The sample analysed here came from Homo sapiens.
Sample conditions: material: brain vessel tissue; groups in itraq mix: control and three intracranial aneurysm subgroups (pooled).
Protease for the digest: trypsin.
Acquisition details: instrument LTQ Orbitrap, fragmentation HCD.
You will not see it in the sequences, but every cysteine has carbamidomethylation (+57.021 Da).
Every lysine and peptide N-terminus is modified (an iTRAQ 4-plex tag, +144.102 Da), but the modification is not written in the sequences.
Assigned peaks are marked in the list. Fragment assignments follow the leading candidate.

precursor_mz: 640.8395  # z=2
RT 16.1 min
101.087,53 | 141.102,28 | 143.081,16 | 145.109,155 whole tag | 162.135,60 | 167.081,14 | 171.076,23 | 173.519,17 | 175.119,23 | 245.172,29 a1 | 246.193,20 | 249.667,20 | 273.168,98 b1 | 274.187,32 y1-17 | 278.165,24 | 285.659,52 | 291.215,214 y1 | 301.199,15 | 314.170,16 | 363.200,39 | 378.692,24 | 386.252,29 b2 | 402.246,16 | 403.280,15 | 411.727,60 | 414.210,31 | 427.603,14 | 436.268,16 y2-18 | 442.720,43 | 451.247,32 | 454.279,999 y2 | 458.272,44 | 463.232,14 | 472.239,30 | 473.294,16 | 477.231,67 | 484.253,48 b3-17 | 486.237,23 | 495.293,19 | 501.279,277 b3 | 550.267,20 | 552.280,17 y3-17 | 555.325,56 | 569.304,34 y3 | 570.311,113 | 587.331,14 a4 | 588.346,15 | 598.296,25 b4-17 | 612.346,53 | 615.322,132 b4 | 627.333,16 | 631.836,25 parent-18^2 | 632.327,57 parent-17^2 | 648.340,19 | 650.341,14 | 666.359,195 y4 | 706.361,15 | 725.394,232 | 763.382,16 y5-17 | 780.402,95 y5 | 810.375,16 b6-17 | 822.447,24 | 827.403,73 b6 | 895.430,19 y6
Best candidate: QIDNPDYK
Reliability: 99%
Mods: only the fixed ones
Molecular formula: C51[13C]6H89N13[15N]2O18
Calculated monoisotopic mass: 1279.6652 Da
Precursor error: -0.6 ppm
Explained intensity: 64%
Cleavages seen: 7 of 7
From protein: Calreticulin (CALR, P27797)
Protein's organism: Homo sapiens
Precursor neutral mass: 1279.664 Da